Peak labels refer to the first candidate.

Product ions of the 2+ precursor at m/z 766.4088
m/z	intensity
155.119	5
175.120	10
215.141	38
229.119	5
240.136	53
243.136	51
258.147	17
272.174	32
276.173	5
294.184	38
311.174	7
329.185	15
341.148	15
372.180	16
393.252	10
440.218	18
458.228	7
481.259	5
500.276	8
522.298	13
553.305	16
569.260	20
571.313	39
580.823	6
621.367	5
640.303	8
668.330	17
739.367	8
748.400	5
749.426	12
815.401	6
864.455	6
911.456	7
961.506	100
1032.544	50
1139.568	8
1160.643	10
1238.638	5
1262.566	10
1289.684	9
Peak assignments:
y2 +FK: 294.184
y3 +V: 393.252
y4 +E: 522.298
y5 +V: 621.367
y6 +Q: 749.426
y7 +D: 864.455
y8 +P: 961.506
y8++: 481.259
y9 +A: 1032.544
y10 +K: 1160.643
y10++: 580.823
y11 +E: 1289.684
b2 +LE: 243.136
b3 +E: 372.180
b4 +K: 500.276
b5 +A: 571.313
b8 +PDQ: 911.456
b10 +VE: 1139.568
b11 +V: 1238.638
y2-H2O: 276.173
b5-H2O: 553.305
a2: 215.141
internal-VE: 229.119
internal-EK-H2O: 240.136
internal-EK: 258.147
internal-EKA-H2O: 311.174
internal-EKA: 329.185
internal-PDQ: 341.148
internal-PDQV: 440.218
internal-EEKA: 458.228
internal-PDQVE: 569.260
internal-PDQVEV: 668.330
Candidate: LEEKAPDQVEVFK
Assignment confidence: 99%
Other contenders: nothing close
Mods: none
Chemical formula: C69H110N16O23
Calculated monoisotopic mass: 1530.7930 Da
Observed mass: 1530.803 Da

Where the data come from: The sample was prepared from Bombyx mori. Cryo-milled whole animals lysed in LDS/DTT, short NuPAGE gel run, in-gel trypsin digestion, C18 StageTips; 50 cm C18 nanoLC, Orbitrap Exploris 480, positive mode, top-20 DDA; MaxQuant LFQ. Conditions of this sample: material: whole animal; time: egg, freshly laid (white); stage: egg. Enzymatic digestion was performed using trypsin. Instrument: Orbitrap Exploris 480, HCD.